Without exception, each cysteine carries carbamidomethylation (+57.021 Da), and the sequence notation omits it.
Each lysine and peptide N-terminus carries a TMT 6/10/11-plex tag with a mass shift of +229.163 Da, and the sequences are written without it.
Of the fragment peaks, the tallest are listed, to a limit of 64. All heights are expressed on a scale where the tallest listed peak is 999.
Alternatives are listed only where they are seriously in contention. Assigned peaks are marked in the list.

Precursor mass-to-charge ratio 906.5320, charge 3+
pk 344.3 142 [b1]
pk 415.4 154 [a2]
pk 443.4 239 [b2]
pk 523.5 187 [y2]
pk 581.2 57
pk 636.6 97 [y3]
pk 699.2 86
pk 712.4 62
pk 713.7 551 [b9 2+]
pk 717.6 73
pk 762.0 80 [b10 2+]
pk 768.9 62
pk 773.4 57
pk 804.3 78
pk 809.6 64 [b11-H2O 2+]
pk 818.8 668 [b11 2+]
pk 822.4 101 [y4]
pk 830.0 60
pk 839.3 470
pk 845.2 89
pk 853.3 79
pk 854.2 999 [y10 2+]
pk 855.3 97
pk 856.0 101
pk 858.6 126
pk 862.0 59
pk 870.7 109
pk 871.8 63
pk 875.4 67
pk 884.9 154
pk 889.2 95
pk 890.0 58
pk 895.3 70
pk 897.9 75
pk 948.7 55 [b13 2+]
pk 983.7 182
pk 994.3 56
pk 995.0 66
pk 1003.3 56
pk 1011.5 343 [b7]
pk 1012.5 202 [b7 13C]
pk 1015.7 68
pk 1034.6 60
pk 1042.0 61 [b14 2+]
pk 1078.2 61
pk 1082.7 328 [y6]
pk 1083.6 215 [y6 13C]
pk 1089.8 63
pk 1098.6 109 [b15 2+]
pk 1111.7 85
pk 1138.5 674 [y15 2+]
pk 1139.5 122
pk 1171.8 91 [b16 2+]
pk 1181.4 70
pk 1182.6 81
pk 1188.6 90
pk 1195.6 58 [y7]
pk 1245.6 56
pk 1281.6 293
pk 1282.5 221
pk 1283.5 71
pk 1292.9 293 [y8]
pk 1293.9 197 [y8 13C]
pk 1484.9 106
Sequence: NVPLGWDGKPIPYWLFK (confidence 99%)
PTMs: only the fixed ones
Cleavages seen: 10 of 16
Taxon: Paratrimastix pyriformis
Residues whose order the peaks leave open: P3-D7, G8-K9, P12-Y13

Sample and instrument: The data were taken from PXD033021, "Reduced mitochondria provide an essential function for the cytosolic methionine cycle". The sample material stems from Paratrimastix pyriformis. Conditions of this sample: material: cells; tmt channels: differential centrifugation subcellular fractions (LOPIT). Protease used: trypsin. These are CID spectra acquired on Orbitrap Fusion. MS2 resolution: low (0.5 m/z tolerance).